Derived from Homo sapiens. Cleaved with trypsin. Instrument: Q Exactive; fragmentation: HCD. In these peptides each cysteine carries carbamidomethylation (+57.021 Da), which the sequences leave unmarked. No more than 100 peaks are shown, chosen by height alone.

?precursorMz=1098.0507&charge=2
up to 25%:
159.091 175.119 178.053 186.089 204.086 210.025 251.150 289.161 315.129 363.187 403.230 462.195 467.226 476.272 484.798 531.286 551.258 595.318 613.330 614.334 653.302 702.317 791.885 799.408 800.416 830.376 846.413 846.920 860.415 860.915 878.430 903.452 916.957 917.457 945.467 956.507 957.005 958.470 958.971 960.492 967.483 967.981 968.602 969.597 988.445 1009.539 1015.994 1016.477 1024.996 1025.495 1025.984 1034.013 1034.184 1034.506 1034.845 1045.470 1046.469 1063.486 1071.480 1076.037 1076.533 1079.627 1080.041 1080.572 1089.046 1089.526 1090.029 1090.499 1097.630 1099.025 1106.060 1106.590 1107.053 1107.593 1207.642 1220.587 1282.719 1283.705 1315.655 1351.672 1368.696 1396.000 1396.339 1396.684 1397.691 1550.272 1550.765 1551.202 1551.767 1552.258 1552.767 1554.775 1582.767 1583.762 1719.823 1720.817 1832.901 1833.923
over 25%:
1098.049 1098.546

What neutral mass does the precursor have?
2194.087 Da, calculated as (m/z − 1.00728) × 2.

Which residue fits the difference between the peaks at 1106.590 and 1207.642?
A residue mass of 101.048, that of threonine (T), matches the observed gap of 101.052.

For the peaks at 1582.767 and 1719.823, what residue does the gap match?
The gap comes to 137.056. The residue that fits is histidine (H), residue mass 137.059.

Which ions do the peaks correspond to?
1098.546,prec++ M+1
1098.049,prec++
1089.526,prec-NH3++
1025.495,b(18)++ M+1
1024.996,b(18)++
1089.046,prec-H2O++
1106.590,y(9)
1582.767,b(14)
1396.684,b(13)
613.330,y(5)
860.415,b(15)++
1034.506,y(18)-NH3++ M+1
956.507,y(16)++
916.957,b(16)++
799.408,y(6)
917.457,b(16)++ M+1
1583.762,b(14) M+1
1107.593,y(9) M+1
860.915,b(15)++ M+1
957.005,y(16)++ M+1
476.272,y(4)
1034.013,y(18)-NH3++
1090.029,prec-NH3++ M+1
967.483,b(17)++
1397.691,b(13) M+1
967.981,b(17)++ M+1
1719.823,b(15)
363.187,y(3)
1720.817,b(15) M+1
186.089,internal-QG
988.445,b(9)
702.317,b(6)
800.416,y(6) M+1
614.334,y(5) M+1
1015.994,b(18)-H2O++
1071.480,b(10)-H2O
1832.901,b(16)
1554.775,a(14)
1368.696,a(13)
159.091,immonium W
1016.477,b(18)-NH3++
1207.642,y(10)
595.318,y(5)-H2O
467.226,internal-HLTD
1009.539,y(8)
830.376,b(7)
791.885,b(14)++
958.470,b(17)-H2O++
958.971,b(17)-H2O++ M+1
251.150,internal-HL

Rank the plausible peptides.
  [Gln->pyro-Glu]-QGDVYRQGTTPPIWHLTDK [99%]

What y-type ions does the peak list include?
y3, y4, y5, y6, y8, y9, y10 and y16.

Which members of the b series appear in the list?
b6, b7, b9, b13, b14, b15, b16, b17 and b18.

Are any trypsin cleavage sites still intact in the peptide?
Count: 1. Location: after R6.

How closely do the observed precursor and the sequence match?
Theoretical m/z = 1098.0476, thus error = +2.8 ppm.